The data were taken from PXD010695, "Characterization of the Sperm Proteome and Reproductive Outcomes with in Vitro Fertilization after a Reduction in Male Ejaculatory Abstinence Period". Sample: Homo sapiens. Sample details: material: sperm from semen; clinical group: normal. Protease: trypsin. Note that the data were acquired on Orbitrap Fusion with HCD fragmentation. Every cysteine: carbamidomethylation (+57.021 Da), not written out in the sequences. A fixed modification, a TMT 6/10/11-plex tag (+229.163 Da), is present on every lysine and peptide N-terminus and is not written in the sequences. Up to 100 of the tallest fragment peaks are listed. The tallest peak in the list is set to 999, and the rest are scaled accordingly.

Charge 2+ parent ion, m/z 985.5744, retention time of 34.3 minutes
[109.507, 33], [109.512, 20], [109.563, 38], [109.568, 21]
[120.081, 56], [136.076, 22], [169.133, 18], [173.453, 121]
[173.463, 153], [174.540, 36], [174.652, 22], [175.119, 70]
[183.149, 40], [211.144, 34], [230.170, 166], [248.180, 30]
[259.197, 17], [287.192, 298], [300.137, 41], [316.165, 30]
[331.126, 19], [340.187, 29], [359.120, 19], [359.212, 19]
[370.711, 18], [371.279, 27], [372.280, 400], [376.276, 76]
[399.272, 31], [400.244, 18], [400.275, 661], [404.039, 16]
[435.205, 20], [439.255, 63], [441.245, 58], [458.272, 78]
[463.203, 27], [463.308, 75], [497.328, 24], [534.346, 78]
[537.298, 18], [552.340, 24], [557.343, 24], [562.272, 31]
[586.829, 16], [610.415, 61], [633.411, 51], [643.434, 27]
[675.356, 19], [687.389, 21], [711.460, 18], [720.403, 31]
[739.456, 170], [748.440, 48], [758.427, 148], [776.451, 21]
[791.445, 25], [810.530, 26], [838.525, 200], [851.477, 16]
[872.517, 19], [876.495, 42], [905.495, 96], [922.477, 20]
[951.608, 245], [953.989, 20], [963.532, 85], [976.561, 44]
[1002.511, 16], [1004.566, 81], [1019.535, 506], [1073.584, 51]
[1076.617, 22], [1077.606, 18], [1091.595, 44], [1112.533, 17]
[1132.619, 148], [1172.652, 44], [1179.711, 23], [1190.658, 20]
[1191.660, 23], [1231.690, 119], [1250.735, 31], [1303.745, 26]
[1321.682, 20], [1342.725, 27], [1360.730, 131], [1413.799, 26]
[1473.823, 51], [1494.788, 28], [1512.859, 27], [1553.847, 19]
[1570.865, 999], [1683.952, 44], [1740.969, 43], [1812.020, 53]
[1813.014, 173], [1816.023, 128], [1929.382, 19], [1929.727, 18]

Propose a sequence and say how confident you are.
GIPIEVIPMAYVPVSR
Assignment confidence: 99%

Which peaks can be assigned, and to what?
imm(Y): 136.076
y1: 175.119
IP-CO internal: 183.149
IP internal: 211.144
tag ion: 230.170
a1: 259.197
b1: 287.192
PMA internal: 300.137
PIE internal: 340.187
a2: 372.280
b2: 400.275
PIEV internal: 439.255
y4-NH3: 441.245
y4: 458.272
PMAY internal: 463.203
b3: 497.328
PIEVI internal: 552.340
y5: 557.343
PMAYV internal: 562.272
b4: 610.415
a5: 711.460
y6: 720.403
b5: 739.456
y7: 791.445
a6: 810.530
b6: 838.525
y8: 922.477
b7: 951.608
precursor-H2O²⁺: 976.561
y9-NH3: 1002.511
y9: 1019.535
y10: 1132.619
b9: 1179.711
y11: 1231.690
b10: 1250.735
y12-H2O: 1342.725
y12: 1360.730
b11: 1413.799
y13: 1473.823
b12: 1512.859
y14-NH3: 1553.847
y14: 1570.865
y15: 1683.952
Probably mixed in: EIQSAFVSVLSENDELSQDVASK (3+), giving y1 376.276, y2 463.308, y3 534.346, y4 633.411, b4 687.389, y5 748.440, b5 758.427, y6 876.495, b6 905.495, y7 963.532, b7 1004.566, y8 1076.617, b8 1091.595, b9 1190.658, b10 1303.745